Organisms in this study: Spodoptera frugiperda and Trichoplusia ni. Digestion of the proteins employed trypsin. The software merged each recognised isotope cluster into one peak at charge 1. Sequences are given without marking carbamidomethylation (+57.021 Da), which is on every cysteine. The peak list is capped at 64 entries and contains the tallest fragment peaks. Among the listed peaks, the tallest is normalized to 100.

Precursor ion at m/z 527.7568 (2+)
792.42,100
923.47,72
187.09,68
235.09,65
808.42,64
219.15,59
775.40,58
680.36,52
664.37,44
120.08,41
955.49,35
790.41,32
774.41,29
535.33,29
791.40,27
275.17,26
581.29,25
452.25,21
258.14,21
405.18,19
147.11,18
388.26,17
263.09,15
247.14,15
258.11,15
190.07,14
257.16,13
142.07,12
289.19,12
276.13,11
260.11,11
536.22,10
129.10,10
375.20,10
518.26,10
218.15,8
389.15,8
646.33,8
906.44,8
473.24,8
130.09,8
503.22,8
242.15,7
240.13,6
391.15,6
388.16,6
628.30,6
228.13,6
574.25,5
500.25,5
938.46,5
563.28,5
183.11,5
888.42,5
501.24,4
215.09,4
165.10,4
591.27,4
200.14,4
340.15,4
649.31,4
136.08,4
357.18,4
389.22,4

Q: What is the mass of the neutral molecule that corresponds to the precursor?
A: 1053.499 Da; that is (m/z − 1.00728) times 2.

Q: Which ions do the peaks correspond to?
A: 147.11 -> y1; 275.17 -> y2; 388.26 -> y3; 535.33 -> y4; 664.37 -> y5; 792.42 -> y6; 923.47 -> y7; 263.09 -> b2; 391.15 -> b3; 129.10 -> y1-H2O; 130.09 -> y1-NH3; 257.16 -> y2-H2O; 258.14 -> y2-NH3; 774.41 -> y6-H2O; 775.40 -> y6-NH3; 906.44 -> y7-NH3; 235.09 -> a2; 242.15 -> IQ internal; 258.11 -> QE internal; 260.11 -> MQ internal; 389.15 -> MQE internal; 389.22 -> FIQ internal; 405.18 -> QEF internal; 518.26 -> QEFI internal; 536.22 -> MQEF internal; 120.08 -> imm. F

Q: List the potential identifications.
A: MMQEFIQK
ID confidence: near certain
Could also be: none found

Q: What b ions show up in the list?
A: b2 and b3.

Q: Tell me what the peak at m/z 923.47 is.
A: m/z 923.47 is identified as y7, representing the last 7 residues (MQEFIQK), charge 1+.